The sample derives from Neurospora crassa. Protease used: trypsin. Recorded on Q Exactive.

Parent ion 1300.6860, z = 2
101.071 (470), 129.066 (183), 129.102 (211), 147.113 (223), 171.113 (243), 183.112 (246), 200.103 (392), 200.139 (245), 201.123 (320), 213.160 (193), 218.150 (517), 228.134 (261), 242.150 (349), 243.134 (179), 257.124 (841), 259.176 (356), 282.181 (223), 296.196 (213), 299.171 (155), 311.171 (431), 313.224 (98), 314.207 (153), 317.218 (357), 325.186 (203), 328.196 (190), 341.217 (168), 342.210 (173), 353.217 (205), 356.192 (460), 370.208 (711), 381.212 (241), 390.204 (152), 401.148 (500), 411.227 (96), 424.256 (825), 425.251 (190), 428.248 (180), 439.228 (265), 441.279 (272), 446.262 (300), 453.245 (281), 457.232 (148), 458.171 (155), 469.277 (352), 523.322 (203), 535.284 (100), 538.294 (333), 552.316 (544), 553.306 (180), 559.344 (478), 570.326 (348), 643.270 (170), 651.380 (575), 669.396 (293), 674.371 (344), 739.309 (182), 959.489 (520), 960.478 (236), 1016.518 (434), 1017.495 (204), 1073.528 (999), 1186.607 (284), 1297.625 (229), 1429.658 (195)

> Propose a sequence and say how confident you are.
LGAQVTVIEFLDQIGGPGMDLEVAK
Confidence: very strong

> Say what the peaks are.
1073.53 y11, 257.12 int(GAQ), 370.21 b4, 651.38 b7-H2O, 552.32 b6-H2O, 959.49 y9, 218.15 y2, 401.15 int(PGMD), 559.34 y5, 101.07 Imm-Q, 356.19 int(GAQV), 1016.52 y10, 200.10 int(AQ), 317.22 y3, 469.28 b5, 242.15 b3, 570.33 b6, 674.37 y6, 201.12 y2-NH3, 446.26 y4, 669.40 b7, 1186.61 y12, 441.28 a5, 228.13 int(QV), 200.14 y2-H2O, 171.11 b2, 147.11 y1, 296.20 int(TVI-H2O), 129.10 y1-H2O, 325.19 int(IGGP), 213.16 int(VI), 129.07 int(GA), 428.25 y4-H2O, 243.13 int(IE), 299.17 int(AQV), 314.21 int(TVI), 390.20 int(IEF), 457.23 int(DLEV)

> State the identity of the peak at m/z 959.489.
m/z 959.489 is assigned as y9, that is, the last 9 residues (PGMDLEVAK), charge 1+.